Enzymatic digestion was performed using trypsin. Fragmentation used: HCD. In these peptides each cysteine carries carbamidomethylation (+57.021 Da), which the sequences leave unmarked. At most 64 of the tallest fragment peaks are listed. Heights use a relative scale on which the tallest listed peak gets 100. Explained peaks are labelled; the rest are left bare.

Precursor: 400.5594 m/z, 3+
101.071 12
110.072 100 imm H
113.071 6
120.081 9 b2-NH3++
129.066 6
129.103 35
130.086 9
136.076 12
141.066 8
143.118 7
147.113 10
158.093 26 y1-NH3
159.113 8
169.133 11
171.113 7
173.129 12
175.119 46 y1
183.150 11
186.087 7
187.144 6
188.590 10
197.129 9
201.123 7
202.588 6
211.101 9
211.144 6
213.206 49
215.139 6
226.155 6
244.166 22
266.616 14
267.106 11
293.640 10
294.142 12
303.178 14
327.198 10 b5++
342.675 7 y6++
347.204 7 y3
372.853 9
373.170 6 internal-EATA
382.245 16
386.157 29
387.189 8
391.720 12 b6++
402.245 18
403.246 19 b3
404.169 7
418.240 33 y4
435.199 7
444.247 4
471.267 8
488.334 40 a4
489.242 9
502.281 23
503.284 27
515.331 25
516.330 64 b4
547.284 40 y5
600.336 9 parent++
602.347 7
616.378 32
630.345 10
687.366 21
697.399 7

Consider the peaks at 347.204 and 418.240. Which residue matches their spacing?
Peak-to-peak difference 71.036; matches alanine (A), residue mass 71.037.

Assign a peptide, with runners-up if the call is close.
* RVFLHEATAR - 0.99

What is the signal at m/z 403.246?
That's b3 at m/z 403.246, in other words the first 3 residues (RVF), charge 1+.